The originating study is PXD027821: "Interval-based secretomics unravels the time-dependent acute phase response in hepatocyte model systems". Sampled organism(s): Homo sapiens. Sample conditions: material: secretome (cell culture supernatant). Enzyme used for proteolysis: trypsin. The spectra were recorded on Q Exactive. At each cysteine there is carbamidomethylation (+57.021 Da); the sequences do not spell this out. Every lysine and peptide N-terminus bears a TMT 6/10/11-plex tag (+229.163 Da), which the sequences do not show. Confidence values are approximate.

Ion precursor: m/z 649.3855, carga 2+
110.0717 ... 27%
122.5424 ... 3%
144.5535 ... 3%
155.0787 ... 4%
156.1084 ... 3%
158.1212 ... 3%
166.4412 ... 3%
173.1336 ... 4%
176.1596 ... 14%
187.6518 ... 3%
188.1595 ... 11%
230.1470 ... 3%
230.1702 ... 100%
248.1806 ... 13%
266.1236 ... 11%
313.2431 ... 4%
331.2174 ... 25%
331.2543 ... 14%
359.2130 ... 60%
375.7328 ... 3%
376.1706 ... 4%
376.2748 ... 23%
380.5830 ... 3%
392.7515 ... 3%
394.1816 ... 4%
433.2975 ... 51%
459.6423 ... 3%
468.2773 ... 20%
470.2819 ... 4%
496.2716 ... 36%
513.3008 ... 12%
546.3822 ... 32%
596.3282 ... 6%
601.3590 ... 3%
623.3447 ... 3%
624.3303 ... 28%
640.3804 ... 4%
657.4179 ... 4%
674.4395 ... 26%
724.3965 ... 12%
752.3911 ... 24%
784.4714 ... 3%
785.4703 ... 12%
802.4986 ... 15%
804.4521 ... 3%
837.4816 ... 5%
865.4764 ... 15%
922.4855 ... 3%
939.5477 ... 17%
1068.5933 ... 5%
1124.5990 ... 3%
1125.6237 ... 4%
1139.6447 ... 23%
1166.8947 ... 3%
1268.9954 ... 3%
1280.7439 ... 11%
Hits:
1. EHQQLGK (very high)
PTMs: only the fixed ones | Monoisotopic mass: 1296.7556 Da | Mass error: +0.7 ppm | Cleavages seen: 6 of 6 | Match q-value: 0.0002 | Protein: Citramalyl-CoA lyase, mitochondrial (CLYBL, Q8N0X4) | Location: 303-309 | Taxon: Homo sapiens | Observed mass: 1296.756 Da
Peak annotations:
230.1702 whole tag
359.2130 b1
433.2975 y2
496.2716 b2
546.3822 y3
624.3303 b3
110.0717 H immonium
674.4395 y4
331.2174 a1
752.3911 b4
376.2748 y1
468.2773 a2
802.4986 y5
865.4764 b5
724.3965 a4
785.4703 y5-NH3
266.1236 int HQ
837.4816 a5
657.4179 y4-NH3
470.2819 y6++
640.3804 prec-H2O++
394.1816 int HQQ
922.4855 b6